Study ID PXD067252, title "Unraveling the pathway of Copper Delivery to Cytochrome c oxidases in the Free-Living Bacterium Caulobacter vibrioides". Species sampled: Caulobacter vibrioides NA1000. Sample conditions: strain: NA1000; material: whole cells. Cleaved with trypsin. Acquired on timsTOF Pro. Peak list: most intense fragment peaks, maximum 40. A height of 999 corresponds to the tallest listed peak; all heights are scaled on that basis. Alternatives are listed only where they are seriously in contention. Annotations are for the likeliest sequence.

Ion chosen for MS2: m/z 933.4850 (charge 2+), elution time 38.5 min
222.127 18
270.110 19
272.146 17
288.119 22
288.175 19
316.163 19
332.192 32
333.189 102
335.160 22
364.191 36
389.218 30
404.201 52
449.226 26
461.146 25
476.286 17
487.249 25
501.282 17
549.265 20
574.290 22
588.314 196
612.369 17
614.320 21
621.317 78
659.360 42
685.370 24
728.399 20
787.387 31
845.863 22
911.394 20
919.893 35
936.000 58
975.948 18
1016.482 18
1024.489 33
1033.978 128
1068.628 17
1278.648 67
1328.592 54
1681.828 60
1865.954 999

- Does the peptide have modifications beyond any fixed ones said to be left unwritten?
  The answer is no.

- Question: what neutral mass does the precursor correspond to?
  1864.955 Da, from (m/z − 1.00728) × 2.

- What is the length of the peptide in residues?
  Residues: 17.

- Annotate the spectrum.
  333.19 [y2 +WK], 549.27 [y4 +TD], 1278.65 [y11], 1681.83 [y15], 332.19 [b3 +ALF], 389.22 [b4 +G], 588.31 [b6 +QA], 685.37 [b7 +P], 574.29 [b11²⁺], 659.36 [b13²⁺ +VA], 316.16 [y2-NH3], 1865.95 [parent], 270.11 [internal ATD-H2O], 288.12 [internal ATD]

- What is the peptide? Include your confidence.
  ALFGQAPPIHDVATDWK - high, 99%

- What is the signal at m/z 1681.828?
  At m/z 1681.828: y15, corresponding to the last 15 residues (FGQAPPIHDVATDWK), charge 1+.

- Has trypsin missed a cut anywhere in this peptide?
  None.

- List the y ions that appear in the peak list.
  y2, y4, y11 and y15.

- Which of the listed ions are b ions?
  b3, b4, b6, b7, b11 and b13.